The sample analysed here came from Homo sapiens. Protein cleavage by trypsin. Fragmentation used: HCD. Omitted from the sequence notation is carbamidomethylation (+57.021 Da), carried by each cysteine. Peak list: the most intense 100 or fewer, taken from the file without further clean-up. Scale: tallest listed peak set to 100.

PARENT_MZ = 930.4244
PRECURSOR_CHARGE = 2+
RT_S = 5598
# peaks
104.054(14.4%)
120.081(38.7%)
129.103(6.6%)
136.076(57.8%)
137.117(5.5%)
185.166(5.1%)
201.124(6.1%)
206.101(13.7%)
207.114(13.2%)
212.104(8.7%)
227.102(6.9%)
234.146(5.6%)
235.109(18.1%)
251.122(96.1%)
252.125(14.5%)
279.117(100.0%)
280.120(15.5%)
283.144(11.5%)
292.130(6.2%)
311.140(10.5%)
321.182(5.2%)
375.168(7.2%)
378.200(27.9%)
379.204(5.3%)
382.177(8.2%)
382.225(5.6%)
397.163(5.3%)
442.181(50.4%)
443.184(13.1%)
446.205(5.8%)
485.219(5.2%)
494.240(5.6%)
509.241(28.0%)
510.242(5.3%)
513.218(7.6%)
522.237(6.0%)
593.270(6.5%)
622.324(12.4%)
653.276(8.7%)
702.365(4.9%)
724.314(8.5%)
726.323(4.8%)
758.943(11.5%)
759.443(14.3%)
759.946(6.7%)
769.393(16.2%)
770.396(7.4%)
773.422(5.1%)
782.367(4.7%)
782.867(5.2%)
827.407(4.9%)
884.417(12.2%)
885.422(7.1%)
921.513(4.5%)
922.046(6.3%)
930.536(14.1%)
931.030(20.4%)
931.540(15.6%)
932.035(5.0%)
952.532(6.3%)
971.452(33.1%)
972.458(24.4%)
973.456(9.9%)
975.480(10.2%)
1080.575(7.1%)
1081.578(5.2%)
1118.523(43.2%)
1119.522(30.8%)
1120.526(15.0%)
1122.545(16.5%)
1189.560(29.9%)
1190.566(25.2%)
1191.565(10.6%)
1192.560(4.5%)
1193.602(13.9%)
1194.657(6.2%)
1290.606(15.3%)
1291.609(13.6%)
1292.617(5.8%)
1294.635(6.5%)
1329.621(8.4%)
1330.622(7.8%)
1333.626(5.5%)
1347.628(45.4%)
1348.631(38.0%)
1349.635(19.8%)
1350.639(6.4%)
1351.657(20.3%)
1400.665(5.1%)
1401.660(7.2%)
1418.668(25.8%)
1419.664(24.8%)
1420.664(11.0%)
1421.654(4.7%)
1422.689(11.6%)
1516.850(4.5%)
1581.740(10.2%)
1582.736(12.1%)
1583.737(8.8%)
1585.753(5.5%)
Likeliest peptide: MFYAGTAFSDFLMGSSK
Assignment confidence: very strong, 99%
Error: +3.9 ppm
Explained intensity: 77%
Bonds covered: 14 of 16
Taxon: Homo sapiens
Peak labels:
mz,ion
234.146,y2
321.182,y3
378.200,y4
509.241,y5
622.324,y6
769.393,y7
884.417,y8
971.452,y9
1118.523,y10
1189.560,y11
1290.606,y12
1347.628,y13
1418.668,y14
1581.740,y15
279.117,b2
442.181,b3
513.218,b4
129.103,y1-18
1329.621,y13-18
1400.665,y14-18
782.367,y15-18^2
653.276,b6-18
724.314,b7-18
251.122,a2
207.114,int(YA-28)
235.109,int(YA)
283.144,int(FY-28)
292.130,int(YAG)
311.140,int(FY)
382.177,int(FYA)
104.054,Imm-M
120.081,Imm-F
136.076,Imm-Y
252.125,a2 iso1
280.120,b2 iso1
379.204,y4 iso1
443.184,b3 iso1
510.242,y5 iso1
770.396,y7 iso1
782.867,y15-18^2 iso1
885.422,y8 iso1
972.458,y9 iso1
973.456,y9 iso2
1119.522,y10 iso1
1120.526,y10 iso2
1190.566,y11 iso1
1191.565,y11 iso2
1192.560,y11 iso3
1291.609,y12 iso1
1292.617,y12 iso2
1330.622,y13-18 iso1
1348.631,y13 iso1
1349.635,y13 iso2
1350.639,y13 iso3
1401.660,y14-18 iso1
1419.664,y14 iso1
1420.664,y14 iso2
1582.736,y15 iso1
1583.737,y15 iso2